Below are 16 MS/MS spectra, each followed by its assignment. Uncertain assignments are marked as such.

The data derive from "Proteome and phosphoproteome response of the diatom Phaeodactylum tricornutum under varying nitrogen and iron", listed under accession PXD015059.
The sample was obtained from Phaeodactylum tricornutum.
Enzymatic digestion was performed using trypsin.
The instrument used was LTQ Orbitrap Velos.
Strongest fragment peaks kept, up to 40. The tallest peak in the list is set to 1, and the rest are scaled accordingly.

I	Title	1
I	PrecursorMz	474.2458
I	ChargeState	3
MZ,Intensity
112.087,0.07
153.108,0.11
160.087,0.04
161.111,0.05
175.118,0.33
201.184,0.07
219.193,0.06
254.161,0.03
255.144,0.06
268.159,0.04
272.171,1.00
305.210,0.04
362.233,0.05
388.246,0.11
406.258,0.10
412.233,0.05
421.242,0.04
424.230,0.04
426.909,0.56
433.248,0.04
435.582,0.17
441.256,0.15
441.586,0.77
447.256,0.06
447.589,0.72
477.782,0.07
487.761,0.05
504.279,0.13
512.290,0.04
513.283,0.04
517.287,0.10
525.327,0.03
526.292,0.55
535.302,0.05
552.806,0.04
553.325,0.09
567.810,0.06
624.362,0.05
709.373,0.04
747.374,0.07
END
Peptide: (itraq8)-TFATRTS(ph)PR (confidence 98%)
Backbone bonds with an ion: 6 of 8; Species: Phaeodactylum tricornutum; Observed mass: 1419.716 Da; Residues the ladder does not order: T4-R5, T6-S7
Explained peaks:
112.087 imm(R-NH3)
175.118 y1
254.161 y2-H2O
255.144 y2-NH3
272.171 y2
305.210 cleaved tag
406.258 b1
441.256 b5++
441.586 parent-H3PO4+++
525.327 a2
526.292 b7-H3PO4++
553.325 b2
624.362 b3

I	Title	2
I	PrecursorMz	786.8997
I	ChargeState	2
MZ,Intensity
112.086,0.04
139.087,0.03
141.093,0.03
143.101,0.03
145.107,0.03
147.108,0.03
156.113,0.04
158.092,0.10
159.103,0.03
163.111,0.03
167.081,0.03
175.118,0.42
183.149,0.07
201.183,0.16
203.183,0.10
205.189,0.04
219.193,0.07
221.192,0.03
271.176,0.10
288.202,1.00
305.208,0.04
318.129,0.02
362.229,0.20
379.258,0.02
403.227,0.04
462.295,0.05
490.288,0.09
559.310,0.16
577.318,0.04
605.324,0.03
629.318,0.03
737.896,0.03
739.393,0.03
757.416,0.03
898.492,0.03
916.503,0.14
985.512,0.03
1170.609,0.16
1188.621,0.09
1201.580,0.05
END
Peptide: (itraq8)-GQS(ph)PTLTTDLR (confidence 98%)
Backbone bonds with an ion: 7 of 10; Species: Phaeodactylum tricornutum; Observed mass: 1571.785 Da; Residues the ladder does not order: P4-L6
Explained peaks:
112.086 imm(R-NH3)
158.092 y1-NH3
175.118 y1
271.176 y2-NH3
288.202 y2
305.208 cleaved tag
318.129 internal TTD
362.229 b1
403.227 y3
462.295 a2
490.288 b2
559.310 b3-H3PO4
605.324 y5
737.896 parent-H3PO4++
757.416 b5-H3PO4
898.492 y8-H2O
916.503 y8
985.512 y9-H3PO4

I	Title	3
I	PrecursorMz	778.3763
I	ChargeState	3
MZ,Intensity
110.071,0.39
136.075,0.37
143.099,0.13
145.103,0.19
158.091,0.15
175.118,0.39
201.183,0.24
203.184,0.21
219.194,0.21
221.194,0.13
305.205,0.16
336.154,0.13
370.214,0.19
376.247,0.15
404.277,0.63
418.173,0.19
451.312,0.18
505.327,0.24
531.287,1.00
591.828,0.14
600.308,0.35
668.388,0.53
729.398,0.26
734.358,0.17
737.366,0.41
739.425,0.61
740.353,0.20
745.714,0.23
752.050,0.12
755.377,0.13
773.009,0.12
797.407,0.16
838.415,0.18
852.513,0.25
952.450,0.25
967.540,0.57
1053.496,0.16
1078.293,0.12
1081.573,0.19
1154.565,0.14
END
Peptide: (itraq8)-VTYALDNTTNTHS(ph)PTSAR (confidence 99%)
Backbone bonds with an ion: 10 of 17; Species: Phaeodactylum tricornutum; Observed mass: 2332.107 Da; Residues the ladder does not order: T8-T11, H12-S13, P14-A17
Explained peaks:
110.071 imm(H)
136.075 imm(Y)
158.091 y1-NH3
175.118 y1
336.154 internal TYA
404.277 b1
418.173 y7++
505.327 b2
531.287 y5
600.308 y6-H3PO4
668.388 b3
737.366 y7-H3PO4
739.425 b4
745.714 parent-H3PO4+++
838.415 y8-H3PO4
852.513 b5
952.450 y9-H3PO4
967.540 b6
1053.496 y10-H3PO4
1081.573 b7
1154.565 y11-H3PO4

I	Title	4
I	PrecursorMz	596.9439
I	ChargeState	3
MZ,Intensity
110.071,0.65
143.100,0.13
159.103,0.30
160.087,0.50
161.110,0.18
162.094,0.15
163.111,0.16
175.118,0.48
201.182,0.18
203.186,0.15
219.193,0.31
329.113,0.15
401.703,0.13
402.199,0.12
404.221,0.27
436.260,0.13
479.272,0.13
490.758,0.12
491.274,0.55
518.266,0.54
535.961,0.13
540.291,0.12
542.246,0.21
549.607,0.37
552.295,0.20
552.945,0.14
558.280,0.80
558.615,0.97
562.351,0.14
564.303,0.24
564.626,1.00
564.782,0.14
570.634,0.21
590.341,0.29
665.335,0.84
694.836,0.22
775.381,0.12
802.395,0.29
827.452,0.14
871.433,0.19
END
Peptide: (itraq8)-GEVTS(ph)EHFNTAGR (confidence 65%); (itraq8)-GEVT(ph)SEHFNTAGR (confidence 35%)
Species: Phaeodactylum tricornutum; Observed mass: 1787.810 Da
Explained peaks for the first candidate:
110.071 imm(H)
175.118 y1
401.703 y7++
404.221 y4
491.274 b2
518.266 y5
562.351 a3
590.341 b3
665.335 y6
694.836 b10-H3PO4++
802.395 y7

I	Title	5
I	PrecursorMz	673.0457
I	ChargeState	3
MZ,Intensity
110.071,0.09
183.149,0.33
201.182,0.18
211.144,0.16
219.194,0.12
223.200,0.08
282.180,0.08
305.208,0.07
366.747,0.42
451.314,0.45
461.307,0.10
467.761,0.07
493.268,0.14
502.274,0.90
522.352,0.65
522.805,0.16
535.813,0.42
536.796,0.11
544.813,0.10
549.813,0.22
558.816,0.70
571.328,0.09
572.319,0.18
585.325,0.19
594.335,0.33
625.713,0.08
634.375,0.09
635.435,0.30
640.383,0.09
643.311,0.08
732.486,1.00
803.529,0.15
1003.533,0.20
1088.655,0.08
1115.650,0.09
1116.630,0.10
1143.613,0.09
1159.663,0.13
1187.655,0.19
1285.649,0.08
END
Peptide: (itraq8)-RPTSSTS(ph)LAPLAK(itraq8) (confidence 85%)
Backbone bonds with an ion: 7 of 12; Species: Phaeodactylum tricornutum; Observed mass: 2016.115 Da; Residues the ladder does not order: P2-T6, S7-L8
Explained peaks:
183.149 internal PL-CO
211.144 internal PL
282.180 internal LAP
305.208 cleaved tag
366.747 y4++
451.314 y1
461.307 b1
467.761 b6++
502.274 b7-H3PO4++
522.352 y2
558.816 b8-H3PO4++
594.335 b9-H3PO4++
635.435 y3
640.383 parent-H3PO4+++
732.486 y4
803.529 y5
1003.533 b7-H3PO4
1116.630 b8-H3PO4
1187.655 b9-H3PO4
1285.649 b9

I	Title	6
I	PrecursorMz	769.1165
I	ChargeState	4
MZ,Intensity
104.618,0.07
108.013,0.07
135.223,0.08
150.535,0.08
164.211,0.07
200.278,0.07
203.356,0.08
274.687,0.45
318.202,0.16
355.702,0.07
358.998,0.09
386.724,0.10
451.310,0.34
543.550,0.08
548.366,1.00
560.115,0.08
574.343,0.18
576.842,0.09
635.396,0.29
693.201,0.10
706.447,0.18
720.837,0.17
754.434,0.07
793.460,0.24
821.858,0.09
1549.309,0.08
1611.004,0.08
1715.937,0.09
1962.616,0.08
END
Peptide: (itraq8)-TVS(ph)PTSGSESGQSATEDAGFSASPK(itraq8) (confidence 80%); (itraq8)-T(ph)VSPTSGSESGQSATEDAGFSASPK(itraq8) (confidence 10%)
Species: Phaeodactylum tricornutum; Observed mass: 3072.437 Da
Explained peaks for the first candidate:
274.687 y2++
318.202 y3++
451.310 y1
548.366 y2
574.343 b3-H3PO4
635.396 y3
793.460 y5

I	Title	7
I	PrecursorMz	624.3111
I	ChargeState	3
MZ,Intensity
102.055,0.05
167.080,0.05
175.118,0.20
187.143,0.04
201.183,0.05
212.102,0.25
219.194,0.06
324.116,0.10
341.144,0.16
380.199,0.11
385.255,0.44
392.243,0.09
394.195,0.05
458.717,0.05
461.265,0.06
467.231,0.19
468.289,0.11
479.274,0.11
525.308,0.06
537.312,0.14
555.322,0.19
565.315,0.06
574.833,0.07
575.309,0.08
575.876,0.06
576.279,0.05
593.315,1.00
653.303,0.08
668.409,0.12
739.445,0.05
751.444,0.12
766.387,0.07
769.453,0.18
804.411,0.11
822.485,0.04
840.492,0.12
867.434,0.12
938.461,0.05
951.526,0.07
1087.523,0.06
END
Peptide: (itraq8)-SSNPNEATLST(ph)PLR (confidence 95%)
Backbone bonds with an ion: 10 of 13; Species: Phaeodactylum tricornutum; Observed mass: 1869.911 Da; Residues the ladder does not order: P4-N5, S10-T11, P12-L13
Explained peaks:
102.055 imm(E)
175.118 y1
212.102 internal NP
341.144 internal PNE
385.255 y3
392.243 b1
461.265 b2-H2O
468.289 y4-H3PO4
479.274 b2
555.322 y5-H3PO4
565.315 a3
575.309 b3-H2O
593.315 b3
653.303 y5
668.409 y6-H3PO4
766.387 y6
769.453 y7-H3PO4
804.411 b5
840.492 y8-H3PO4
867.434 y7
938.461 y8
1087.523 b8-H2O

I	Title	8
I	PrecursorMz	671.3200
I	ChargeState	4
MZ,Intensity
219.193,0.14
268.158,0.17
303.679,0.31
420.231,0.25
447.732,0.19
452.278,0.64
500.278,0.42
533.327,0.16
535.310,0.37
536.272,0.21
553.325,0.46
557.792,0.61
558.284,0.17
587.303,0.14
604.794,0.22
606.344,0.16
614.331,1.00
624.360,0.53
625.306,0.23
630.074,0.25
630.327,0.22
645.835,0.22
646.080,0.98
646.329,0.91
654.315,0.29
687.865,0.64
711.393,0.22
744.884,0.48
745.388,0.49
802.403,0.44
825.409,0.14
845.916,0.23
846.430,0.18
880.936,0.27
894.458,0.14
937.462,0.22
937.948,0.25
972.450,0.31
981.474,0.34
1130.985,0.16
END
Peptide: (itraq8)-FTASNS(ph)SDNFLDNDK(itraq8)YR (confidence 85%); (itraq8)-FTAS(ph)NSSDNFLDNDK(itraq8)YR (confidence 10%)
Backbone bonds with an ion: 11 of 16; Species: Phaeodactylum tricornutum; Observed mass: 2681.251 Da; Residues the ladder does not order: N5-S6, N13-R17
Explained peaks for the first candidate:
452.278 b1
500.278 y5++
535.310 b2-H2O
553.325 b2
557.792 y6++
614.331 y7++
624.360 b3
687.865 y8++
711.393 b4
744.884 y9++
745.388 y9++ isotope
802.403 y10++
845.916 y11++
894.458 b6-H3PO4

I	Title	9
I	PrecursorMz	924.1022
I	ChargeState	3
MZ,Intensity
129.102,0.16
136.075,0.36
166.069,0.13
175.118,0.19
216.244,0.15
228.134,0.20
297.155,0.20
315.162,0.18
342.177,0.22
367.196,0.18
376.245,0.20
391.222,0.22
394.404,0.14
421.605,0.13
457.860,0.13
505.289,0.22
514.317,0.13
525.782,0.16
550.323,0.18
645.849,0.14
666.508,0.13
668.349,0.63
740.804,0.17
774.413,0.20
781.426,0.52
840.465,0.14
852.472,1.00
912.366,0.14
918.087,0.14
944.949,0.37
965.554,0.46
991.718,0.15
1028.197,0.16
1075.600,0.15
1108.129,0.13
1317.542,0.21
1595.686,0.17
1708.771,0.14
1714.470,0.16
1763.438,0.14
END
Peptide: (itraq8)-AEYIALLGGYDS(ph)EDDSHYVIR (confidence 70%); (itraq8)-AEYIALLGGY(ph)DSEDDSHYVIR (confidence 15%); (itraq8)-AEYIALLGGYDSEDDS(ph)HYVIR (confidence 5%)
Species: Phaeodactylum tricornutum; Observed mass: 2769.285 Da
Explained peaks for the first candidate:
136.075 imm(Y)
175.118 y1
228.134 internal LGG
376.245 b1
505.289 b2
550.323 y4
668.349 b3
740.804 y12-H3PO4++
774.413 y6
781.426 b4
852.472 b5
918.087 parent-H2O+++
965.554 b6
1317.542 y11-H3PO4

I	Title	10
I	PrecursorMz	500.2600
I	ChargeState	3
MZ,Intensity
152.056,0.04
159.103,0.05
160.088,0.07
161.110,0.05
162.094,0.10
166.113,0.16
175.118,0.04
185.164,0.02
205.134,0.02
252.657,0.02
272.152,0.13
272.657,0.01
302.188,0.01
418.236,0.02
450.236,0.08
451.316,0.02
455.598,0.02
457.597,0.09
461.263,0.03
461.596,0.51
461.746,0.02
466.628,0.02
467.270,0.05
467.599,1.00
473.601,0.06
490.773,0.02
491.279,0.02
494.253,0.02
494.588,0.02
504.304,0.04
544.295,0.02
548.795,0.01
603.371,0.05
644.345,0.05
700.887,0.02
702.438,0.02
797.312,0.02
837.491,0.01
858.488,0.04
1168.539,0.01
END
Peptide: (itraq8)-AQVVSS(ph)PDRR (confidence 80%); (itraq8)-AQVVS(ph)SPDRR (confidence 20%)
Species: Phaeodactylum tricornutum; Observed mass: 1497.758 Da
Explained peaks for the first candidate:
166.113 y2++
175.118 y1
272.152 y4++
467.599 parent-H3PO4+++
494.253 parent-H2O+++
494.588 parent-NH3+++
504.304 b2
603.371 b3
702.438 b4
797.312 y6
858.488 b6-H3PO4
1168.539 b8

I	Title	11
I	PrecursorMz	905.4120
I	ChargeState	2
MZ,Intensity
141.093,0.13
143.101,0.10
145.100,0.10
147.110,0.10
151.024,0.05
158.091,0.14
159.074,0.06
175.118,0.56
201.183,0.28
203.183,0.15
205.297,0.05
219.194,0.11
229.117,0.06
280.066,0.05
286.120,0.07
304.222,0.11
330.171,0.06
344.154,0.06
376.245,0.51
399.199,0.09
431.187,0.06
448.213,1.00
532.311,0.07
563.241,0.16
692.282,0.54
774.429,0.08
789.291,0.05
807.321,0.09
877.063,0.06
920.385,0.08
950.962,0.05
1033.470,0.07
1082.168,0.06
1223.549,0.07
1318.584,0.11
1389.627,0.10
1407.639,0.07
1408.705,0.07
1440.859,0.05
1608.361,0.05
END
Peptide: (itraq8)-ASS(ph)FLLDEDSGER (confidence 80%); (itraq8)-AS(ph)SFLLDEDSGER (confidence 15%)
Species: Phaeodactylum tricornutum; Observed mass: 1808.809 Da
Explained peaks for the first candidate:
158.091 y1-NH3
175.118 y1
229.117 internal LD
344.154 y3-NH3
376.245 b1
431.187 y4-NH3
448.213 y4
532.311 b3-H3PO4
563.241 y5
692.282 y6
789.291 y7-H2O
807.321 y7
920.385 y8
1033.470 y9
1408.705 b11-H3PO4

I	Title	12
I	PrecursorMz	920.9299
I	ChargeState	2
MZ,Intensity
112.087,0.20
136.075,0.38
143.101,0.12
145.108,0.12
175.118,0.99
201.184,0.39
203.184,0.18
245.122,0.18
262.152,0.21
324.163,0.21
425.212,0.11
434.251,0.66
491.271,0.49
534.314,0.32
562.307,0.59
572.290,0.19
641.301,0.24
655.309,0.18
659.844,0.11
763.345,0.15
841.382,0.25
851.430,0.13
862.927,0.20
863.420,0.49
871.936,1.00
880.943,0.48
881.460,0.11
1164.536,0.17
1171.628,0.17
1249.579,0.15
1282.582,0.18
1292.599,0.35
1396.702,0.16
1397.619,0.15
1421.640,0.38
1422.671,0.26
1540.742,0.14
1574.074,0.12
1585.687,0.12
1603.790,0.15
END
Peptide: (itraq8)-EGAPSRAES(ph)FYSR (confidence 98%)
Backbone bonds with an ion: 7 of 12; Species: Phaeodactylum tricornutum; Observed mass: 1839.845 Da; Residues the ladder does not order: P4-S9
Explained peaks:
112.087 imm(R-NH3)
136.075 imm(Y)
175.118 y1
245.122 y2-NH3
262.152 y2
425.212 y3
434.251 b1
491.271 b2
534.314 a3
562.307 b3
572.290 y4
641.301 y5-H3PO4
655.309 y12-H3PO4++
659.844 b10-H3PO4++
841.382 y7-H3PO4
871.936 parent-H3PO4++

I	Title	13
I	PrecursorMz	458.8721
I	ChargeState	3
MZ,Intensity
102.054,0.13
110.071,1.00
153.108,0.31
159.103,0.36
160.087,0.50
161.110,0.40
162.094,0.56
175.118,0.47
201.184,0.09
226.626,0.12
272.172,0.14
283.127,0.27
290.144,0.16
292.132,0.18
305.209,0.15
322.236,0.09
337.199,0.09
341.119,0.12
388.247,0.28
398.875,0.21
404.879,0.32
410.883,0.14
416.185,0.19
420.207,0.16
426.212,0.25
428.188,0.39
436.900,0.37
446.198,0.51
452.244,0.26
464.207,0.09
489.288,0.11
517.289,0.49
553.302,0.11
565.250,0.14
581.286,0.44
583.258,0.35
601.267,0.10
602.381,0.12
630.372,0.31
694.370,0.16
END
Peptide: (itraq8)-M(ox)ELHS(ph)SDR (confidence 50%); (itraq8)-M(ox)ELHSS(ph)DR (confidence 50%)
Species: Phaeodactylum tricornutum; Observed mass: 1373.594 Da
Explained peaks for the first candidate:
102.054 imm(E)
110.071 imm(H)
175.118 y1
290.144 y2
292.132 y5-H3PO4++
305.209 cleaved tag
341.119 y5++
426.212 parent-H3PO4+++
446.198 y4-H3PO4
452.244 b1
517.289 b2-CH4SO
581.286 b2
583.258 y5-H3PO4
630.372 b3-CH4SO
694.370 b3

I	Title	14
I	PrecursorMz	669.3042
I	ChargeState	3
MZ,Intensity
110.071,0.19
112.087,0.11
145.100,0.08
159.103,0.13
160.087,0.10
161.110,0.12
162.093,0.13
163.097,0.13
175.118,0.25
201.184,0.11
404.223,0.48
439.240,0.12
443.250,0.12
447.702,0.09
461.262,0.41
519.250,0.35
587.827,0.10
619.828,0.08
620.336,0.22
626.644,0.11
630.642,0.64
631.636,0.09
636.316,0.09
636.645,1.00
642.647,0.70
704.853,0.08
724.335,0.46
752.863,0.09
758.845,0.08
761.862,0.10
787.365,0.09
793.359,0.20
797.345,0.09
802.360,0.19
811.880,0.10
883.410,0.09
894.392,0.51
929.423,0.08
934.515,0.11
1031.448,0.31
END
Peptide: (itraq8)-SS(ph)PYRHPYDDQTR (confidence 98%)
Backbone bonds with an ion: 7 of 12; Species: Phaeodactylum tricornutum; Observed mass: 2004.891 Da; Residues the ladder does not order: S1-S2, P3-R5, Y8-D9, Q11-T12
Explained peaks:
110.071 imm(H)
112.087 imm(R-NH3)
175.118 y1
404.223 y3
439.240 b5-H3PO4++
447.702 y7++
461.262 b2-H3PO4
519.250 y4
636.645 parent-H3PO4+++
724.335 y11++
752.863 b10-H3PO4++
758.845 y12-H3PO4++
797.345 y6
894.392 y7
1031.448 y8

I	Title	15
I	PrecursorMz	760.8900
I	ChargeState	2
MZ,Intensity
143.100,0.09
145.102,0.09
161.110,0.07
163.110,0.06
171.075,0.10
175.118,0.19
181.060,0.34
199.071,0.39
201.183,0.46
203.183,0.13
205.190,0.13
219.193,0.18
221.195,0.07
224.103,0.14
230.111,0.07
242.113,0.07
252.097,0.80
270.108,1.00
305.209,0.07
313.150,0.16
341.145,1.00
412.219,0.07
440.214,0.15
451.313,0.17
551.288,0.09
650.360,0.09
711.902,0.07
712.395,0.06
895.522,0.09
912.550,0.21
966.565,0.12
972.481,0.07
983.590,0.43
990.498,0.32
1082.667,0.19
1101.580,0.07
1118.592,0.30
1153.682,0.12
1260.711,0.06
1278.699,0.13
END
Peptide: (ac)-S(ph)SAAVAGTFRK(itraq8) (confidence 50%); (ac)-SS(ph)AAVAGTFRK(itraq8) (confidence 50%)
Species: Phaeodactylum tricornutum; Observed mass: 1519.765 Da
Explained peaks for the first candidate:
199.071 b2-H3PO4
230.111 internal SAA
270.108 b3-H3PO4
305.209 cleaved tag
341.145 b4-H3PO4
440.214 b5-H3PO4
451.313 y1
711.902 parent-H3PO4++
895.522 y5-NH3
912.550 y5
966.565 y6-NH3
972.481 b10-H3PO4
983.590 y6
1082.667 y7
1153.682 y8

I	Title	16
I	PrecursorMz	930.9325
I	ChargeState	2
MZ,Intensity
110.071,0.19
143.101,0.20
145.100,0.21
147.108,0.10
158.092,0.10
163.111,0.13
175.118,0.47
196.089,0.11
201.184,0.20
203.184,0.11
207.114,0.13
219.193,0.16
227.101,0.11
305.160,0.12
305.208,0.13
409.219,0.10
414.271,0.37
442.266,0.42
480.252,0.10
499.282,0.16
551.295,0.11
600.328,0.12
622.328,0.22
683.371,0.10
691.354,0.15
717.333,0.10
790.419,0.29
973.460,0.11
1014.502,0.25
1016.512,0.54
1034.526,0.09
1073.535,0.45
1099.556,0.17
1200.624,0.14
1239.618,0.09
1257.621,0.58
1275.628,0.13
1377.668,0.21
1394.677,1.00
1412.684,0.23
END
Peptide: (itraq8)-HGTM(ox)PEVS(ph)AAASFR (confidence 99%)
Backbone bonds with an ion: 9 of 13; Species: Phaeodactylum tricornutum; Observed mass: 1859.850 Da; Residues the ladder does not order: M4-E6, V7-S8, S12-F13
Explained peaks:
110.071 imm(H)
158.092 y1-NH3
175.118 y1
305.160 y2-NH3
409.219 y3
414.271 a1
442.266 b1
480.252 y4
499.282 b2
551.295 y5
600.328 b3
622.328 y6
683.371 b4-CH4SO
691.354 y7-H3PO4
790.419 y8-H3PO4
973.460 b6
1016.512 y10-H3PO4